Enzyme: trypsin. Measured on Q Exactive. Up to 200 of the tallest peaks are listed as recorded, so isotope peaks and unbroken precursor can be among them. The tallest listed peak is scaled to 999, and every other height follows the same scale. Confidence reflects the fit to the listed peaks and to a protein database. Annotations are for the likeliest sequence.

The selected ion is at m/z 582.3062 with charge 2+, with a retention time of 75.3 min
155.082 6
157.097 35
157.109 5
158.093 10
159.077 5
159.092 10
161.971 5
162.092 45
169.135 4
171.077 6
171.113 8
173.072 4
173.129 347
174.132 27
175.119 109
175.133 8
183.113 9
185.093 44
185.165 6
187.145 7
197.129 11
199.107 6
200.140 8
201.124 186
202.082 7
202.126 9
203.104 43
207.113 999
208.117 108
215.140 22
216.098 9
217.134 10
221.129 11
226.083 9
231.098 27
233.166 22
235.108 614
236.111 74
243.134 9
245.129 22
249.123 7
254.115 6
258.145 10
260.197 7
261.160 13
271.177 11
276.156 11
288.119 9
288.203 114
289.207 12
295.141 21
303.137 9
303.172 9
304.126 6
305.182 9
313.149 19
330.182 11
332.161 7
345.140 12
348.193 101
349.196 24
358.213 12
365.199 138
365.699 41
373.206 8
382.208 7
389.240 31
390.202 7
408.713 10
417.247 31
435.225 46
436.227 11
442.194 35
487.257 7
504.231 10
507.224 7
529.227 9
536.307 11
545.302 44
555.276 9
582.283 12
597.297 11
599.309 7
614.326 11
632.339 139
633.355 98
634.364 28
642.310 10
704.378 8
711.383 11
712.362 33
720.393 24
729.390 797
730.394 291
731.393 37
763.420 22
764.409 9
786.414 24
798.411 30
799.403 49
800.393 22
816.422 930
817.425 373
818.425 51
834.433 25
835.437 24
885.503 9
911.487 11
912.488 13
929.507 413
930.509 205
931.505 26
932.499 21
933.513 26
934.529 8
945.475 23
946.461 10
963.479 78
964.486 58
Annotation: {"175.119": "y1 +R", "288.203": "y2 +L", "417.247": "y3 +E", "545.302": "y4 +Q", "632.339": "y5 +S", "729.390": "y6 +P", "365.199": "y6 2+", "816.422": "y7 +S", "408.713": "y7 2+", "929.507": "y8 +I", "235.108": "b2 +SF", "348.193": "b3 +I", "435.225": "b4 +S", "157.109": "y1-H2O", "158.093": "y1-NH3", "271.177": "y2-NH3", "614.326": "y5-H2O", "711.383": "y6-H2O", "712.362": "y6-NH3", "798.411": "y7-H2O", "799.403": "y7-NH3", "912.488": "y8-NH3", "330.182": "b3-H2O", "207.113": "a2", "157.097": "internal-SP-CO", "173.129": "internal-IS-CO", "183.113": "internal-IS-H2O", "185.093": "internal-SP", "201.124": "internal-IS", "215.140": "internal-EL-CO", "216.098": "internal-SQ", "233.166": "internal-FI-CO", "243.134": "internal-EL", "261.160": "internal-FI", "295.141": "internal-PSQ-H2O", "313.149": "internal-PSQ", "345.140": "internal-SQE", "442.194": "internal-PSQE", "555.276": "internal-PSQEL", "174.132": "internal-IS-CO M+1", "175.133": "internal-IS-CO M+2", "202.126": "internal-IS M+1", "208.117": "a2 M+1", "236.111": "b2 M+1", "289.207": "y2 M+1", "349.196": "b3 M+1", "365.699": "y6 2+ M+1", "436.227": "b4 M+1", "730.394": "y6 M+1", "731.393": "y6 M+2", "817.425": "y7 M+1", "818.425": "y7 M+2", "930.509": "y8 M+1", "931.505": "y8 M+2"}
Peptide: SFISPSQELR
Estimated probability: 0.99
PTMs: none; Chemical formula: C51H82N14O17; Calculated mass: 1162.5982 Da; Mass error: -0.3 ppm; Residues the ladder does not order: S1-F2